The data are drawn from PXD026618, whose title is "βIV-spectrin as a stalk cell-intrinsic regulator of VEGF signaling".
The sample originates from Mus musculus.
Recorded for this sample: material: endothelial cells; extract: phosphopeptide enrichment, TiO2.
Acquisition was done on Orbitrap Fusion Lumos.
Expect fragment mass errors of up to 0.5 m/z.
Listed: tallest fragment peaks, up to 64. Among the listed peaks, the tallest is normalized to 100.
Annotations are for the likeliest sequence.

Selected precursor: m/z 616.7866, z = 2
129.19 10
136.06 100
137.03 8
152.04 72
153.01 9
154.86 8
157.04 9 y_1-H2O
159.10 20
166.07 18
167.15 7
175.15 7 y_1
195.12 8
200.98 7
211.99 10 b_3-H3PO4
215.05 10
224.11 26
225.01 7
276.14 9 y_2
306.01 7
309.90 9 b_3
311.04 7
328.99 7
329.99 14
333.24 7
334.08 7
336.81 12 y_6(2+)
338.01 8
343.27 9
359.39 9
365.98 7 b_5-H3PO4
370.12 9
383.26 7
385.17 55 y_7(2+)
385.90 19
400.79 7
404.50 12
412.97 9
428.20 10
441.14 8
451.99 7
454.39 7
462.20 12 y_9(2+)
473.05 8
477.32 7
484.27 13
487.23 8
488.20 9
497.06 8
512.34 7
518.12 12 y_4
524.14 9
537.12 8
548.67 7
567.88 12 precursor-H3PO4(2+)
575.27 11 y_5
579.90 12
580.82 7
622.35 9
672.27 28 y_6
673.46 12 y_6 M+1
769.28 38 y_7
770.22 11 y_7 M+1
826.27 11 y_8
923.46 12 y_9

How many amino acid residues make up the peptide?
It has 12 residues.

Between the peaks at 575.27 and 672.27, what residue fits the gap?
They sit 97.00 apart, and that matches proline (P) (residue mass 97.05).

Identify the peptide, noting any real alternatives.
AAS(ph)PGPPGLETR
Posterior probability: 99%

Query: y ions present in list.
y1, y2, y4, y5, y6, y7, y8 and y9.

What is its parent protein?
Centrosome-associated protein 350 (Cep350, E9Q309), residues 1810 to 1821.

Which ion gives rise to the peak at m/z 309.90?
The ion at m/z 309.90 is b_3, corresponding to the first 3 residues (AAS), charge 1+.

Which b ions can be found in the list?
b3.